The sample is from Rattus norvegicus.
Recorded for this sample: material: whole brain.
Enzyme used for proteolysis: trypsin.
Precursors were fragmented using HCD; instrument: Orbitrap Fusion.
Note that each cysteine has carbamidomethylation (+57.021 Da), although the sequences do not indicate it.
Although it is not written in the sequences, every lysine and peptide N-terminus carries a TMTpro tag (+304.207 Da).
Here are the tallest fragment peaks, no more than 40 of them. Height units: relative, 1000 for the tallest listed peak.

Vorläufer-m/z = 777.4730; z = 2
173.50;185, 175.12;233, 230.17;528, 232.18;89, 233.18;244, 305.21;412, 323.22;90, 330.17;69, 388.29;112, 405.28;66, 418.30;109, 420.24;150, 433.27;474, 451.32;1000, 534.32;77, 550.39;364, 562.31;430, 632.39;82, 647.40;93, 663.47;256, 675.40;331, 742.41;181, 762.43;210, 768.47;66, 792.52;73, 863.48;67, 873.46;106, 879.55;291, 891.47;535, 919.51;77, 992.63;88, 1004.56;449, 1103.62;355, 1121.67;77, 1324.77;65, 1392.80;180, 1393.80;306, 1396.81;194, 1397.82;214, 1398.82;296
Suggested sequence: QELSELVK
Certainty: very strong
PTMs: only the fixed ones; Molecular formula: C57[13C]14H122N12[15N]4O21; Intensity explained: 64%; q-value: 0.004; Measured neutral mass: 1552.931 Da; Residues the ladder does not order: none
Fragment annotation:
| m/z | ion |
|---|---|
| 305.21 | cleaved tag |
| 330.17 | int(ELS) |
| 405.28 | a1 |
| 433.27 | b1 |
| 451.32 | y1 |
| 534.32 | a2 |
| 550.39 | y2 |
| 562.31 | b2 |
| 647.40 | a3 |
| 663.47 | y3 |
| 675.40 | b3 |
| 762.43 | b4 |
| 768.47 | parent-H2O++ |
| 792.52 | y4 |
| 863.48 | a5 |
| 873.46 | b5-H2O |
| 879.55 | y5 |
| 891.47 | b5 |
| 992.63 | y6 |
| 1004.56 | b6 |
| 1103.62 | b7 |
| 1121.67 | y7 |